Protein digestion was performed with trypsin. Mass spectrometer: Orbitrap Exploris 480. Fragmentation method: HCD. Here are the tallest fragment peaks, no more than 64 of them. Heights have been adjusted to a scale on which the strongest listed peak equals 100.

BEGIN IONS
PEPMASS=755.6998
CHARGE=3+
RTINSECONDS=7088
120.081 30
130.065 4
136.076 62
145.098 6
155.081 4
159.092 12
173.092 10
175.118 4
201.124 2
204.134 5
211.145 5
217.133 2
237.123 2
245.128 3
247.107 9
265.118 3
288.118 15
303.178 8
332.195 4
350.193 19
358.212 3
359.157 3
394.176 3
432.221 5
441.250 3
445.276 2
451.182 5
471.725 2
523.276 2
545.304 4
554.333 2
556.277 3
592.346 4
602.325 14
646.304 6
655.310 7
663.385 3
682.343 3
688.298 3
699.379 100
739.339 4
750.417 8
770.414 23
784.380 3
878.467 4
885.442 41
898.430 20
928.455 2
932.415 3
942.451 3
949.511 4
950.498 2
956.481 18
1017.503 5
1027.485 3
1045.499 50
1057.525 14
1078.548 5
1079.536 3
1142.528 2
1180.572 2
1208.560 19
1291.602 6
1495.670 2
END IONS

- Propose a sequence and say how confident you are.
  IPFPVDDGGFYTADAPGLEGAR [0.99]

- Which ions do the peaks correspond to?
  Imm-F at 120.081, Imm-Y at 136.076, TA-CO internal at 145.098, PG internal at 155.081, TA internal at 173.092, y(1) at 175.118, b(2) at 211.145, PF-CO internal at 217.133, YT-CO internal at 237.123, PF internal at 245.128, YT-H2O internal at 247.107, YT internal at 265.118, TAD internal at 288.118, y(3) at 303.178, y(7)++ at 350.193, b(3) at 358.212, TADA internal at 359.157, y(4) at 432.221, PFPV internal at 441.250, YTAD internal at 451.182, y(5) at 545.304, b(5) at 554.333, PFPVD internal at 556.277, y(6) at 602.325, y(7) at 699.379, y(8) at 770.414, b(7) at 784.380, y(9) at 885.442, b(9) at 898.430, y(10) at 956.481, a(10) at 1017.503, b(10)-H2O at 1027.485, b(10) at 1045.499, y(11) at 1057.525, a(11) at 1180.572, b(11) at 1208.560, b(12)-H2O at 1291.602, b(14) at 1495.670

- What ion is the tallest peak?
  The ion observed at m/z 699.379 is y(7). It represents the last 7 residues (PGLEGAR), charge 1+.

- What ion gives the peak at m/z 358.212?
  The ion at m/z 358.212 is b(3), corresponding to the first 3 residues (IPF), charge 1+.

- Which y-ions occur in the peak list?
  y1, y3, y4, y5, y6, y7, y8, y9, y10 and y11.